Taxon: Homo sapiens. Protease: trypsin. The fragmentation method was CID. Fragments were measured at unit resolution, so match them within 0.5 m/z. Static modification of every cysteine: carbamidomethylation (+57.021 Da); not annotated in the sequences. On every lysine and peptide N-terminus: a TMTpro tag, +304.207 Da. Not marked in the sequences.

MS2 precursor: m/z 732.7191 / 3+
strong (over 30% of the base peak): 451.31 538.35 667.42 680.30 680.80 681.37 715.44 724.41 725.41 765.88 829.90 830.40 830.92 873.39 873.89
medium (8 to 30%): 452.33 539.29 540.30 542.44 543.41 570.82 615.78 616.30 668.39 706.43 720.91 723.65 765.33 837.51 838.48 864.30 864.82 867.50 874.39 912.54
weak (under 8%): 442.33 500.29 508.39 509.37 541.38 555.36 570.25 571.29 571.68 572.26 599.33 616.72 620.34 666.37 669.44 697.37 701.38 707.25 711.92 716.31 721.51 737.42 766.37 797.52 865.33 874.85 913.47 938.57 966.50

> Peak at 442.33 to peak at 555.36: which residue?
The residue matching the gap of 113.03 is leucine or isoleucine (L/I), residue mass 113.08.

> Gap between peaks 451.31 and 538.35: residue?
Here the gap is 87.04, a match for serine (S) with its residue mass of 87.03.

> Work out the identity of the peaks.
451.31 → y1 +K
538.35 → y2 +S
667.42 → y3 +E
724.41 → y4 +G
837.51 → y5 +L
966.50 → y6 +E
599.33 → y8^2+ +CA
442.33 → b1 +H
555.36 → b2 +I
797.52 → b4 +LE
912.54 → b5 +D
500.29 → b6^2+ +S
615.78 → b8^2+ +CA
680.30 → b9^2+ +E
765.88 → b11^2+ +LG
830.40 → b12^2+ +E
873.89 → b13^2+ +S
706.43 → y4-H2O
452.33 → y1 13C
539.29 → y2 13C
707.25 → y4-H2O 13C
725.41 → y4 13C
838.48 → y5 13C

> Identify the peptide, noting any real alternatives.
1) HILEDSCAELGESK (prob. 99%)

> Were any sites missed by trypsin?
No missed sites.